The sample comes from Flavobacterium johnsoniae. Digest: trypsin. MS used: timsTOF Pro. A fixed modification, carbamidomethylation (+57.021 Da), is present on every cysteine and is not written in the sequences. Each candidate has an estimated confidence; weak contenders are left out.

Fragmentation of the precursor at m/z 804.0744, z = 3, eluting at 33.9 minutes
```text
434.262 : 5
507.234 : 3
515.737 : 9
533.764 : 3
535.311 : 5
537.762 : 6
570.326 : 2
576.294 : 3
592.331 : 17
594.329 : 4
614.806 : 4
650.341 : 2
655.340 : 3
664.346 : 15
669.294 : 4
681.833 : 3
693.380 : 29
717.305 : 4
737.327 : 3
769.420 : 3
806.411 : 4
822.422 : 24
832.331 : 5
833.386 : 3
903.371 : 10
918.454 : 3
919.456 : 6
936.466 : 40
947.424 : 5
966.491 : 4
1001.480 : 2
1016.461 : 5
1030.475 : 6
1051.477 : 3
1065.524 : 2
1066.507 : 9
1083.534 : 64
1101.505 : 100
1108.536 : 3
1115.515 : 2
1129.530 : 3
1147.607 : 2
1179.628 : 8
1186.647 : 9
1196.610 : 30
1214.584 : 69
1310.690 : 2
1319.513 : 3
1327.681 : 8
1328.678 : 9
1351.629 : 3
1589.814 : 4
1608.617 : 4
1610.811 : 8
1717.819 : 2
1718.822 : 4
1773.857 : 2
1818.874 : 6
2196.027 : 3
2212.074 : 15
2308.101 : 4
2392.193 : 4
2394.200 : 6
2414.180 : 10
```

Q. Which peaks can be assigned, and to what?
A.
434.262  y4
535.311  y5 +T
592.331  y6 +G
693.380  y7 +T
822.422  y8 +E
936.466  y9 +N
1083.534  y10 +F
1196.610  y11 +I
2212.074  y21
570.326  b6
1030.475  b10
515.737  b10++
1101.505  b11 +A
1214.584  b12 +I
1327.681  b13 +I
664.346  b13++
1717.819  b16 +FNE
1818.874  b17 +T
918.454  y9-H2O
1065.524  y10-H2O
1066.507  y10-NH3
533.764  y10-NH3++
507.234  b10-NH3++
655.340  b13-H2O++
1328.678  b13 13C
1718.822  b16 13C

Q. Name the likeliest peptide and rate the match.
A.
  VVGEGKEDTDAIIFNETGTSVTK 99%

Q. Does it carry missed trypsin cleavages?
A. 1 found, after K6.